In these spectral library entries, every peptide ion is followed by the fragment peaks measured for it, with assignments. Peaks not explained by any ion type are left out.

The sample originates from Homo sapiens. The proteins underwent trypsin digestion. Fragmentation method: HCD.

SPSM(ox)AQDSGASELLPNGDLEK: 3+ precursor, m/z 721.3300
199.0712 77 SE-H2O internal
217.0818 63 SE internal
330.1653 28 SEL internal
384.1516 56 PNGD internal
386.6941 183 y7 2+
389.2390 30 y3
443.2371 24 y8 2+
490.1939 24 b5
497.2347 31 PNGDL internal
561.2877 40 y5
618.2530 46 b6
626.2773 48 PNGDLE internal
675.3308 47 y6
733.2762 49 b7
754.3766 32 y7-H2O
755.3624 35 y7-NH3
772.3815 999 y7
820.3217 26 b8
859.3213 26 b9-H2O
877.3359 66 b9
885.4667 185 y8
930.3622 31 b10-H2O
948.3687 100 b10
998.5502 78 y9
1017.3930 79 b11-H2O
1035.3975 27 b11
1146.4375 73 b12-H2O
1164.4441 190 b12
1259.5106 21 b13-H2O
1277.5234 50 b13
Posterior probability: 0.90